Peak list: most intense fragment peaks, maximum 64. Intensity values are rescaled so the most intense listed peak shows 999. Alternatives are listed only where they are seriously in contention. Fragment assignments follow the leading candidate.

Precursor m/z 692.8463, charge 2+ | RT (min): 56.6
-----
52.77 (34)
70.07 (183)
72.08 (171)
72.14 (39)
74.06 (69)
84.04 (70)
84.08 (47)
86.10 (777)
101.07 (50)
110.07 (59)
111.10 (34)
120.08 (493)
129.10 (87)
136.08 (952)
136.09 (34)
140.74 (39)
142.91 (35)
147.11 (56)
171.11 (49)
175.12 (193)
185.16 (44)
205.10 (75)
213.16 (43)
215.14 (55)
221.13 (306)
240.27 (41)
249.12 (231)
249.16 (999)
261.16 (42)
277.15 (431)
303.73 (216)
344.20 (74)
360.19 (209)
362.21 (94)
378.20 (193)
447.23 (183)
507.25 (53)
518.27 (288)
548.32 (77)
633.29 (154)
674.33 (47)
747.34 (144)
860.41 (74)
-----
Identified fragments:
175.12,y1 +R
447.23,y4 +GTN
518.27,y5 +A
633.29,y6 +D
747.34,y7 +N
860.41,y8 +L
277.15,b2 +YL
378.20,b3 +T
360.19,b3-H2O
507.25,b4-H2O
249.16,a2
215.14,int. LT
221.13,int. TF-CO
249.12,int. TF
261.16,int. FL
344.20,int. LTF-H2O
362.21,int. LTF
74.06,T immonium
86.10,L/I immonium
120.08,F immonium
136.08,Y immonium
Best match: YLTFLNDAGTNR, probability 99%
Modified residues: none
Elemental formula: C61H93N17O20
Precursor error: -0.2 ppm
Matched intensity: 80%
Species: Fructobacillus tropaeoli

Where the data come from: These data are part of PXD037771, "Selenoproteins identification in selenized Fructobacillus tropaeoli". The specimen is from Fructobacillus tropaeoli. Sample details: strain: CRL 2034; material: cell-free extract; medium: MRSf; time: 24 h growth; extract: size-exclusion chromatography selenium peak fraction, trypsin digest. The protease here was trypsin. How were the spectra acquired? On Q Exactive HF, using HCD.